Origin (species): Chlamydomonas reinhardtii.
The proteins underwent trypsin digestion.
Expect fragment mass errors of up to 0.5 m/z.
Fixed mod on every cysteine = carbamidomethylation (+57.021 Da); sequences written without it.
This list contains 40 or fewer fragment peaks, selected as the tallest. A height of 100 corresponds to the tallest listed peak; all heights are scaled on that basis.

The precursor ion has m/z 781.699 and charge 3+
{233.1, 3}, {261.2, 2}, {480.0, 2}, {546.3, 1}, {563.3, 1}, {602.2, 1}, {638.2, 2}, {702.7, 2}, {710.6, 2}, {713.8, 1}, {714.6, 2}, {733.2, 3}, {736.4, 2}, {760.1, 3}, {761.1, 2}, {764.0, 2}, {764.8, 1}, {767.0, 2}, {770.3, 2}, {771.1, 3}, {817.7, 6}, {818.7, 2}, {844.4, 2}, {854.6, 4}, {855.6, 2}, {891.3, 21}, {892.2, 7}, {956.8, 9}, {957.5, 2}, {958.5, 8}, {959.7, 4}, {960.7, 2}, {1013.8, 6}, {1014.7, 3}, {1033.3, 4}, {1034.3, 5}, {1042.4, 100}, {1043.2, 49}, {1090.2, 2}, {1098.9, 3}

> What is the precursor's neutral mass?
Result 2342.075 Da; calc: (m/z − 1.00728) × 3.

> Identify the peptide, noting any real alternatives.
FIGNMFDDEMGKPGTFFYVK
Estimated confidence: 99%
Other candidates: n/a

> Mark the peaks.
m/z 1042.4: y18^2+
m/z 891.3: y15^2+
m/z 956.8: y16^2+
m/z 958.5: y8
m/z 817.7: y14^2+
m/z 1013.8: y17^2+
m/z 959.7: y8 M+1
m/z 233.1: a2
m/z 760.1: y13^2+
m/z 844.4: y7-NH3
m/z 770.3: b14^2+

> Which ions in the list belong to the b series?
b14.

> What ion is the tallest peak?
The peak at m/z 1042.4 is y18^2+: the last 18 residues (GNMFDDEMGKPGTFFYVK), charge 2+.

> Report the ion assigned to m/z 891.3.
m/z 891.3 is identified as y15^2+, representing the last 15 residues (FDDEMGKPGTFFYVK), charge 2+.

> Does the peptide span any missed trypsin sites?
Zero.